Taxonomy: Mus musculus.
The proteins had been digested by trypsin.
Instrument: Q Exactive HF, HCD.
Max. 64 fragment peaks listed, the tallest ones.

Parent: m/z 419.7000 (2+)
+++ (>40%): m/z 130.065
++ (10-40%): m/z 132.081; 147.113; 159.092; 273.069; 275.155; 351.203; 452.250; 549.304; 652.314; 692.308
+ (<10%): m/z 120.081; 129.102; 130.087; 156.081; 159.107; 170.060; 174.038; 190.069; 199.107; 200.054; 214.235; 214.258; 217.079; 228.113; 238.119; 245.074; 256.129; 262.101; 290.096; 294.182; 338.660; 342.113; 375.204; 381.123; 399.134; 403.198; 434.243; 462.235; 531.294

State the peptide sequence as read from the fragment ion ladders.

The precursor is at m/z 419.7000, its charge is 2+, and its neutral mass is 837.385 Da.

Reading from the C-terminal end, the y series starts at water plus a proton (19.018):
y1 147.113: +128.095 = K
y2 294.182: +147.069 = F
y3 351.203: +57.021 = G
y4 452.250: +101.047 = T
y5 549.304: +97.054 = P
y6 652.314: +103.010 = C
Step from the last y ion to MH+: 186.08 = W

We match the spectrum to WCPTGFK, calculated mass 837.384 Da.

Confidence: 99%
Assignments: F immonium (120.081) | y1-H2O (129.102) | y1-NH3 (130.087) | y1 (147.113) | W immonium (159.092) | PT internal (199.107) | PTG-H2O internal (238.119) | PTG internal (256.129) | a2 (262.101) | y5 2+ (275.155) | b2 (290.096) | y2 (294.182) | y3 (351.203) | PTGF internal (403.198) | y4-H2O (434.243) | y4 (452.250) | y5-H2O (531.294) | y5 (549.304) | y6 (652.314)